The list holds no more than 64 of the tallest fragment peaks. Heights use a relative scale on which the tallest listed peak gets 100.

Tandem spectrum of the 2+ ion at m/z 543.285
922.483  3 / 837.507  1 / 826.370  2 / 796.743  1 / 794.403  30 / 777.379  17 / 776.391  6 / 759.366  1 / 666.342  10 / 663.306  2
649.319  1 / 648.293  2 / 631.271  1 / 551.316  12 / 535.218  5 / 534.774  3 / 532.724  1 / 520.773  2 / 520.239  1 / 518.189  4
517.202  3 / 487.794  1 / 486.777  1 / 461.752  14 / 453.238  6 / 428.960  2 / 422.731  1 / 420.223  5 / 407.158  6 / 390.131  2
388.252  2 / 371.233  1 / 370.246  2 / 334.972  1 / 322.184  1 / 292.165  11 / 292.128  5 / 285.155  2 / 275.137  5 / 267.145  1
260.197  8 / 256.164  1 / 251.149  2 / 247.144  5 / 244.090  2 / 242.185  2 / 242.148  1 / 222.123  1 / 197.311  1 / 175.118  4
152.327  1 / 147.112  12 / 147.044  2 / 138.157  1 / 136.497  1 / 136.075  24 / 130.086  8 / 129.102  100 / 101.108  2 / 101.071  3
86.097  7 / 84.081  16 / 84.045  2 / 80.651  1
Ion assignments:
147.11: y(1)
260.20: y(2)
388.25: y(3)
551.32: y(4)
666.34: y(5)
794.40: y(6)
461.75: y(7)²⁺
292.17: b(2)
420.22: b(3)
826.37: b(6)
129.10: y(1)-H2O
130.09: y(1)-NH3
242.19: y(2)-H2O
370.25: y(3)-H2O
649.32: y(5)-NH3
776.39: y(6)-H2O
777.38: y(6)-NH3
453.24: y(7)-NH3²⁺
275.14: b(2)-NH3
534.77: precursor-NH3²⁺
242.15: internal QI
244.09: internal QD
292.13: internal YQ
407.16: internal QDY
520.24: internal DYQI
84.05: Imm-Q-NH3
84.08: Imm-K-NH3
86.10: Imm-L/I
101.07: Imm-Q
101.11: Imm-K
136.08: Imm-Y
Leading candidate: YKQDYQIK (very strong)
Mods: none
Formula: C50H76N12O15
Explained intensity: 83%
Bond coverage: 7 of 7
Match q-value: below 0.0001
Protein's organism: Bacillus atrophaeus
Precursor neutral mass: 1084.555 Da
Order not shown by the fragments: none

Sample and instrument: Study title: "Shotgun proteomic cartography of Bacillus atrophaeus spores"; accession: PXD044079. The sample was obtained from Bacillus atrophaeus ATCC 9372. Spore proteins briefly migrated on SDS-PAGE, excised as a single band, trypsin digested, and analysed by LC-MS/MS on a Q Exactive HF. Cleaved with trypsin. Which instrument? Q Exactive HF.